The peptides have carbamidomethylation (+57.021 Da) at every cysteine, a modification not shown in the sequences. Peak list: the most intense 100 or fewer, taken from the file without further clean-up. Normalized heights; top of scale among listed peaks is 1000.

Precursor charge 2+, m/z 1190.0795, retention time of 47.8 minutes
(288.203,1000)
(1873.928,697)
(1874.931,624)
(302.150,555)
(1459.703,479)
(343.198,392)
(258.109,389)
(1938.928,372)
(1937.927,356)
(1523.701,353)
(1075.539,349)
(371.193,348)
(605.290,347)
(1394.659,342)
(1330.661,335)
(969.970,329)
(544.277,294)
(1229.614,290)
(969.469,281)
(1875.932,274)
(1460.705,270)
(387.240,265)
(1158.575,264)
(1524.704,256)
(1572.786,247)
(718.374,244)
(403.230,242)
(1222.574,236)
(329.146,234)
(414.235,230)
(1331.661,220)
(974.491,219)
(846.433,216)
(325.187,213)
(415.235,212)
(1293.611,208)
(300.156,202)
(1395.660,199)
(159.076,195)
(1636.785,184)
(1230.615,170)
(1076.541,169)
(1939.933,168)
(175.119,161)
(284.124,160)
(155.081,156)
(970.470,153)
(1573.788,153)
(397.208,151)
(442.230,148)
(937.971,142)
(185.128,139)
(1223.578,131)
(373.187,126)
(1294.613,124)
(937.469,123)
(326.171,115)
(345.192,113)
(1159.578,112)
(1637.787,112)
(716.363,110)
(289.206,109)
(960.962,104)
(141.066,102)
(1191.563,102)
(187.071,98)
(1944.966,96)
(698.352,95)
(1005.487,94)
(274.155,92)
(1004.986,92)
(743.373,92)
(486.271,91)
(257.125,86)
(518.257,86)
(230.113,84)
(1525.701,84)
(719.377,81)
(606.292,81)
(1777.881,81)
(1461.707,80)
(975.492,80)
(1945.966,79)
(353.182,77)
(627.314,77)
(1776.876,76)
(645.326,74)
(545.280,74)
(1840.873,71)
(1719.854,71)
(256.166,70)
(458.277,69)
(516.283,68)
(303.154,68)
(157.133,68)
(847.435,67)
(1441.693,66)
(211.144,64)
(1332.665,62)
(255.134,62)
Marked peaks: internal PG = 155.081, internal AI-CO = 157.133, a2 = 159.076, y1 = 175.119, internal AI = 185.128, b2 = 187.071, a3 = 230.113, internal AIA = 256.166, internal QQ = 257.125, b3 = 258.109, y2 = 288.203, y2 isotope = 289.206, internal N[Deamidated]AI = 300.156, internal PGF = 302.150, internal PGF isotope = 303.154, a4 = 343.198, b4-H2O = 353.182, b4 = 371.193, internal APGF = 373.187, y3 = 403.230, a5 = 414.235, internal PGFI = 415.235, b5 = 442.230, y4 = 518.257, internal PGFIE = 544.277, internal PGFIE isotope = 545.280, y5 = 605.290, y5 isotope = 606.292, internal PGFIET = 645.326, y6 = 718.374, y6 isotope = 719.377, b8 = 743.373, y7 = 846.433, y7 isotope = 847.435, y17-CH4SO 2+ = 937.469, y17-CH4SO 2+ isotope = 937.971, y17-NH3 2+ = 960.962, y17 2+ = 969.469, y17 2+ isotope = 969.970, y17 2+ 2nd isotope = 970.470, y8 = 974.491, y8 isotope = 975.492, y18 2+ = 1004.986, y18 2+ isotope = 1005.487, y9 = 1075.539, y9 isotope = 1076.541, y10-CH4SO = 1158.575, y10-CH4SO isotope = 1159.578, y10 = 1222.574, y10 isotope = 1223.578, y11-CH4SO = 1229.614, y11-CH4SO isotope = 1230.615, y11 = 1293.611, y11 isotope = 1294.613, y12-CH4SO = 1330.661, y12-CH4SO isotope = 1331.661, y12-CH4SO 2nd isotope = 1332.665, y12 = 1394.659, y12 isotope = 1395.660, y13-CH4SO = 1459.703, y13-CH4SO isotope = 1460.705, y13-CH4SO 2nd isotope = 1461.707, y13 = 1523.701, y13 isotope = 1524.704, y13 2nd isotope = 1525.701, y14-CH4SO = 1572.786, y14-CH4SO isotope = 1573.788, y14 = 1636.785, y14 isotope = 1637.787, y15-CH4SO = 1719.854, y16-CH4SO = 1776.876, y16-CH4SO isotope = 1777.881, y16 = 1840.873, y17-CH4SO = 1873.928, y17-CH4SO isotope = 1874.931, y17-CH4SO 2nd isotope = 1875.932, y17 = 1937.927, y17 isotope = 1938.928, y17 2nd isotope = 1939.933, y18-CH4SO = 1944.966, y18-CH4SO isotope = 1945.966
First choice: AN[Deamidated]AIAPGFIETAM[Oxidation]TQQLSDDIR
Match probability: 0.98
Other candidates: none close
Mods: deamidation on N2 and oxidation on M13
Formula: C101H163N27O37S
Monoisotopic mass: 2378.1424 Da
Bond coverage: 19 of 21
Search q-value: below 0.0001
Protein's organism: Prevotella intermedia
Precursor neutral mass: 2378.144 Da

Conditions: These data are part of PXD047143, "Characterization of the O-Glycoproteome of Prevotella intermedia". The origin of the sample is Prevotella intermedia ATCC 25611 = DSM 20706. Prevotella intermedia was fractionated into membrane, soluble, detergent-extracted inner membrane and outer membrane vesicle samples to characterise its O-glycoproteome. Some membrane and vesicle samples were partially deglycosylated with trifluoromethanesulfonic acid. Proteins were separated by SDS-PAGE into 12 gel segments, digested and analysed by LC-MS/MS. Recorded for this sample: strain: ATCC 25611. For digestion, trypsin was used. Fragmentation: HCD; instrument: Orbitrap Fusion Lumos.